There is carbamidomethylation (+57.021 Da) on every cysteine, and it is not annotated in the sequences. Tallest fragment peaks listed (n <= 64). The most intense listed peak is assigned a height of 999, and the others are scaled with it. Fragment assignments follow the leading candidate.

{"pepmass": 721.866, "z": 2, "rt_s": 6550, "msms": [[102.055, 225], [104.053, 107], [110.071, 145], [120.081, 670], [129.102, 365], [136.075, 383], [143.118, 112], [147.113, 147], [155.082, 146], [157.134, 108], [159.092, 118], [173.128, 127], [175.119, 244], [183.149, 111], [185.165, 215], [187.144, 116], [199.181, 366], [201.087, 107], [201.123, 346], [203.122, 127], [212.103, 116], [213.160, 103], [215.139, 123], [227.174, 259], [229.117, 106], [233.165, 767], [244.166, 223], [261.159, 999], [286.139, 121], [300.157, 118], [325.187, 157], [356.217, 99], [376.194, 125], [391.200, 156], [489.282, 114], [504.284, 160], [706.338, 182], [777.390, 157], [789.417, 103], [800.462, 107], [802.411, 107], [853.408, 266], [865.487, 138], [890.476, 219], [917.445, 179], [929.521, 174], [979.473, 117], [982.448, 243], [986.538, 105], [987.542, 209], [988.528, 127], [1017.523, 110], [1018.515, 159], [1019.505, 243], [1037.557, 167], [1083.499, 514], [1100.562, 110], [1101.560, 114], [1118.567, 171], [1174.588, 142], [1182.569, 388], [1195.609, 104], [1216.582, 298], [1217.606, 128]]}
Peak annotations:
147.113: y1
244.166: y2
391.200: y3
504.284: y4
706.338: y6
853.408: y7
982.448: y8
1083.499: y9
1182.569: y10
261.159: b2
129.102: y1-H2O
789.417: y7-CH4SO
1019.505: y9-CH4SO
1118.567: y10-CH4SO
233.165: a2
102.055: E immonium
104.053: M immonium
120.081: F immonium
Peptide candidates:
  IFVTEFSDLM[Oxidation]PK (confidence 0.99)
PTMs: oxidation on M10
Monoisotopic mass: 1441.7163 Da
Cleavages seen: 9 of 11
Measured neutral mass: 1441.717 Da

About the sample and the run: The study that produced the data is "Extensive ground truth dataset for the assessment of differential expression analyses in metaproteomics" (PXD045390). Protease used: trypsin. Instrument: Orbitrap Exploris 480, HCD.